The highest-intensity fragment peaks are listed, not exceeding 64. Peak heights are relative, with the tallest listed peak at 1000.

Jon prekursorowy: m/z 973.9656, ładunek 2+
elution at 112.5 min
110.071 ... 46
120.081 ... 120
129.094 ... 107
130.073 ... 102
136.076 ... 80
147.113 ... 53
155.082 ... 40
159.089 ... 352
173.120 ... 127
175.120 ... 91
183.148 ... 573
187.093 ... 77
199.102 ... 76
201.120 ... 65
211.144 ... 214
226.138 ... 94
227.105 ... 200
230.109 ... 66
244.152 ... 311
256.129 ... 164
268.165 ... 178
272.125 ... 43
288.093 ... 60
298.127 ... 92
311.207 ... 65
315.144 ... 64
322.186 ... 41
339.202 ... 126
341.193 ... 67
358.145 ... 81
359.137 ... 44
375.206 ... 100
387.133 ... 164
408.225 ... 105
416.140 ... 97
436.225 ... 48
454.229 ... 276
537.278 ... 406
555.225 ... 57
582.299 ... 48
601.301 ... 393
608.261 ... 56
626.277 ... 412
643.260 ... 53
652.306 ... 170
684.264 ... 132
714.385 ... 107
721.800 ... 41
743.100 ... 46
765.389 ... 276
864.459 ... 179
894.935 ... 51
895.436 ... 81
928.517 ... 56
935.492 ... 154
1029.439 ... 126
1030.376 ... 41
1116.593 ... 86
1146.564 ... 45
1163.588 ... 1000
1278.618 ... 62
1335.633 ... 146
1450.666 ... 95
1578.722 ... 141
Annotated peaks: 120.08: imm(F); 175.12: y1; 256.13: b3; 268.17: int. PIG; 322.19: y2; 339.20: int. APIG; 408.23: b5-H2O; 436.23: y3; 454.23: int. PIGAD; 537.28: y4; 582.30: y10++; 652.31: y5; 765.39: y6; 864.46: y7; 894.94: y17++; 895.44: y17++ M+1; 935.49: y8; 1146.56: y10-NH3; 1163.59: y10; 1278.62: y11; 1335.63: y12; 1450.67: y13; 1578.72: y15
First choice: SAPIGADGDPMAVLDTNFR
Match confidence: high
Not ruled out: none
Elemental formula: C83H131N23O29S | Precursor error: -1.9 ppm | Matched intensity: 44% | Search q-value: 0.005 | Neutral mass: 1945.917 Da | Residues the ladder does not order: S1-A2, G5-A6, P10-M11

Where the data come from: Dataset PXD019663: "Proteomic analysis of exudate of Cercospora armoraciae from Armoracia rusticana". The biological material was derived from Cercospora armoraciae. Proteins were cut into peptides with trypsin. Source instrument: Orbitrap Fusion Lumos.